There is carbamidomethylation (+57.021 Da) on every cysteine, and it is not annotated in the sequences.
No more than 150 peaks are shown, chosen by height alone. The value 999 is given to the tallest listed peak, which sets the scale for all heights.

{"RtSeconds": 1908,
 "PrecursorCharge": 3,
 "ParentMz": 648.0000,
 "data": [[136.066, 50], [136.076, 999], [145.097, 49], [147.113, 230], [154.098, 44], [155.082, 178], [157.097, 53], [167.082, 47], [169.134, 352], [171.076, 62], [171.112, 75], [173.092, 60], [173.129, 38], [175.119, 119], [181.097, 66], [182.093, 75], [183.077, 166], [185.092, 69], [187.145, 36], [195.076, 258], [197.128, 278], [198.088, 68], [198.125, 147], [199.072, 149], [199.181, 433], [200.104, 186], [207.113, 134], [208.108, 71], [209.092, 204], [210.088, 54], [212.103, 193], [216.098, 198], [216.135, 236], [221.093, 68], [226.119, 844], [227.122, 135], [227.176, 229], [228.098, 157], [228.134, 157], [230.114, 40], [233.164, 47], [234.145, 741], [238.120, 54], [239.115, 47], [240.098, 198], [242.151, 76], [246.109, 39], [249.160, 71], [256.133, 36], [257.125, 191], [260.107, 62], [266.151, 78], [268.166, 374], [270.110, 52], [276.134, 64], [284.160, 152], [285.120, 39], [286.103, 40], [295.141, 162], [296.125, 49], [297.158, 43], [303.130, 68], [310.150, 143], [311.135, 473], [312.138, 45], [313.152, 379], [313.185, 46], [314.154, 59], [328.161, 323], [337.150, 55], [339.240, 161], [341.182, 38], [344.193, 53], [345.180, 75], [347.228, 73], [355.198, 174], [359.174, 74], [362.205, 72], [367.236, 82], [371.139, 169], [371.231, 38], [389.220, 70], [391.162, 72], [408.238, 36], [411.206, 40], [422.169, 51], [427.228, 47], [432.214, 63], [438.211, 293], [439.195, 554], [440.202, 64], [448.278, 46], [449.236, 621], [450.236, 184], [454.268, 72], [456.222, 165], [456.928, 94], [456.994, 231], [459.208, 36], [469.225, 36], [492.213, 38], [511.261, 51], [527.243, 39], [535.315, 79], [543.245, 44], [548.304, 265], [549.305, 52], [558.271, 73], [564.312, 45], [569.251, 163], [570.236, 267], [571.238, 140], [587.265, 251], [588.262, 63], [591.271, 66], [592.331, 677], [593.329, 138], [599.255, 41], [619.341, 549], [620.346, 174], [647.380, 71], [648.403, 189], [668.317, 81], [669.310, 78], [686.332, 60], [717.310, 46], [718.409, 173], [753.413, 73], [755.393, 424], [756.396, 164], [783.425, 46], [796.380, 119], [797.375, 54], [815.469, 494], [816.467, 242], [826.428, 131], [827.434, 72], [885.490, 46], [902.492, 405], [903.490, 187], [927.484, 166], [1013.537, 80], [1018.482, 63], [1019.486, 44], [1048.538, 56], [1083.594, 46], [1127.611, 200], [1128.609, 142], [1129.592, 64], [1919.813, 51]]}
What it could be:
1) QAQQMVQPQSPVAVSQSK selected as M+1: 0.90
Modifications: none
Elemental formula: C81H137N25O28S
Theoretical neutral mass: 1939.9786 Da
Matched intensity: 60%
Bonds covered: 15 of 17
Species: Homo sapiens
Precursor neutral mass: 1940.978 Da (M+1 peak)
Order not fixed by the main ion series: Q1-A2, P8-Q9
Annotated peaks: y(1) 147.11, y(2) 234.15, y(3) 362.21, y(4) 449.24, y(5) 548.30, y(6) 619.34, y(7) 718.41, y(8) 815.47, y(8)^2+ 408.24, y(9) 902.49, y(11) 1127.61, y(11)^2+ 564.31, b(2) 200.10, b(3) 328.16, b(4) 456.22, b(5) 587.27, b(6) 686.33, y(2)-H2O 216.14, y(3)-H2O 344.19, y(3)-NH3 345.18, y(3)-NH3^2+ 173.09, y(4)-NH3 432.21, y(10)-NH3 1013.54, b(2)-H2O 182.09, b(2)-NH3 183.08, b(3)-H2O 310.15, b(3)-NH3 311.14, b(4)-H2O 438.21, b(4)-NH3 439.20, b(5)-H2O 569.25, b(5)-NH3 570.24, b(6)-H2O 668.32, b(6)-NH3 669.31, b(7)-H2O 796.38, internal-SP-CO 157.10, internal-SP-H2O 167.08, internal-PV-CO 169.13, internal-VA 171.11, internal-SP 185.09, internal-PV 197.13, internal-QS-H2O 198.09, internal-QP-CO 198.13, internal-QS 216.10, internal-QP 226.12, internal-VQ 228.13, internal-QQ 257.13, internal-QM 260.11, internal-SPV-H2O 266.15, internal-PVA 268.17, internal-SPV 284.16, internal-SQS-H2O 285.12, internal-PQS-H2O 295.14, internal-SQS 303.13, internal-PQS 313.15, internal-SPVA 355.20, internal-QMV 359.17, internal-PVAV 367.24, internal-PVAVS 454.27, internal-QP isotope 227.12, b(3)-NH3 isotope 312.14, internal-PQS isotope 314.15, b(4)-NH3 isotope 440.20, y(4) isotope 450.24, y(5) isotope 549.31, b(5)-NH3 isotope 571.24, y(6) isotope 620.35, y(8) isotope 816.47, y(9) isotope 903.49, y(11) isotope 1128.61

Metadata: Sample origin: Homo sapiens. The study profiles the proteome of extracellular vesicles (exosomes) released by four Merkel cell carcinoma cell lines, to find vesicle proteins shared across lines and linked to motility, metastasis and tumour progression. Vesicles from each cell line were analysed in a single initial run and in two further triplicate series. Sample details: health: Merkel cell carcinoma; material: extracellular vesicles (exosomes) from cell culture; strain: MCC26. The protease here was trypsin. Fragmentation was carried out by HCD.